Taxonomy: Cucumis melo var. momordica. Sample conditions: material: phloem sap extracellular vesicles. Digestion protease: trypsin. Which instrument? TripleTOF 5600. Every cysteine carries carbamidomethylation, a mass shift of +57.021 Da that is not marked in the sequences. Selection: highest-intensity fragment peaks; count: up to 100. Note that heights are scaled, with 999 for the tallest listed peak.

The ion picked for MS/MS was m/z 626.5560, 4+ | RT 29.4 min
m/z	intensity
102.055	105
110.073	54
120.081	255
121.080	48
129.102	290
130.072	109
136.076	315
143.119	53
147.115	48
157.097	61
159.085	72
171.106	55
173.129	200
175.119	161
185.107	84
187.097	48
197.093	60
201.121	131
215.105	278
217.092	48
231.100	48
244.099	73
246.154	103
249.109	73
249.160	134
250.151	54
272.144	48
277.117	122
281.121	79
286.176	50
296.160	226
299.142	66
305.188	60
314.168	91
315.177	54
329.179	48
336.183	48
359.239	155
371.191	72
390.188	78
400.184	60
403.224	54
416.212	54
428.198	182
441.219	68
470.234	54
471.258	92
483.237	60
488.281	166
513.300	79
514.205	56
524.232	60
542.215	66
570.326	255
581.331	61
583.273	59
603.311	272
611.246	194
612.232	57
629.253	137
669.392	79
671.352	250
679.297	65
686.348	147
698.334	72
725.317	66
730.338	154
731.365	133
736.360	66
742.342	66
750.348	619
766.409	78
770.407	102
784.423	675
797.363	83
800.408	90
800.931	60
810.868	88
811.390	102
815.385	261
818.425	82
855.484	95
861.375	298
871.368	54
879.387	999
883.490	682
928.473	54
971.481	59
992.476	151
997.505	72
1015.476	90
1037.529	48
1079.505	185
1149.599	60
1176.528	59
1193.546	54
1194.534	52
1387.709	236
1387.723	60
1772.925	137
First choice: [Acetyl]-ATVGGIKDVPSNENSIEM[Oxidation]DELAR
How sure: 99%
Mods: acetylation on the N-terminus and oxidation on M18
Formula: C103H171N29O41S
Mass error: +1.6 ppm
Matched intensity: 54%
Bond coverage: 16 of 22
Neutral mass: 2502.195 Da
Residues whose order the peaks leave open: A1-T2, G5-K7, P10-E13
Peak identities:
879.387 y7
883.490 b9
784.423 b8
750.348 y6
861.375 y7-18
129.102 internal-VG-28
215.105 b2
603.311 y5
815.385 y7-64
296.160 b3-18
173.129 internal-TV-28
1079.505 y9
488.281 y4
175.119 y1
359.239 y3
992.476 y8
686.348 y6-64
629.253 internal-PSNENS
201.121 internal-TV
102.055 imm(E)
246.154 y2
471.258 y4-17
314.168 b3
810.868 y14^2+
669.392 b7
766.409 b8-18
371.191 b4
157.097 internal-VG
197.093 b2-18
1176.528 y10-17
1193.546 y10
928.473 y8-64
286.176 a3